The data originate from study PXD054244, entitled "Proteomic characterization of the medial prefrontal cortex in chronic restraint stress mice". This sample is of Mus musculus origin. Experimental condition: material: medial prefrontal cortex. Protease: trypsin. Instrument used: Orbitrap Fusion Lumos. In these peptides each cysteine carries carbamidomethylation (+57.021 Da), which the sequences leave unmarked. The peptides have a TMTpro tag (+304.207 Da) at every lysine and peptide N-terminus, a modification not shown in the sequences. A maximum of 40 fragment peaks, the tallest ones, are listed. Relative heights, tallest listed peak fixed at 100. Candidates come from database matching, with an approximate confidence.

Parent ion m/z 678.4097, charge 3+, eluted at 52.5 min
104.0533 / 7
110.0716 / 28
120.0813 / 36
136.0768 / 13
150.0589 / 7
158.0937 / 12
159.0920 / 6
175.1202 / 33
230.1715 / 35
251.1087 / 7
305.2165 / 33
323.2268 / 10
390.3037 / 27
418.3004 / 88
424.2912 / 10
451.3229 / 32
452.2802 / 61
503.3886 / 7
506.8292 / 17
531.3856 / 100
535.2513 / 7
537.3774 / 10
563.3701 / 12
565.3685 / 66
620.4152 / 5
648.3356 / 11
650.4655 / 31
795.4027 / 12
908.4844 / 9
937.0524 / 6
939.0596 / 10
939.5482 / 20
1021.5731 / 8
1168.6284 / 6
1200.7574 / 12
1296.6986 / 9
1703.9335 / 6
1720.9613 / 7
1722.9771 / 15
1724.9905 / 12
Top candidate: KQFLLFLTGSDR (almost certain, 99%)
Modifications: only the fixed ones | Molecular formula: C82[13C]14H155N19[15N]4O24 | Calculated mass: 2032.1966 Da | Precursor mass error: +5.2 ppm | Intensity explained: 25% | Protein match: Probable E3 ubiquitin-protein ligase HERC4 (Herc4, Q6PAV2) | Protein's organism: Mus musculus
Annotated peaks: Imm-F at 120.0813, y1-NH3 at 158.0937, y1 at 175.1202, intact tag at 305.2165, b2-H2O²⁺ at 424.2912, b3²⁺ at 506.8292, y5 at 535.2513, b4²⁺ at 563.3701, y6 at 648.3356, y7 at 795.4027, y8 at 908.4844, y9 at 1021.5731, y10 at 1168.6284, y11 at 1296.6986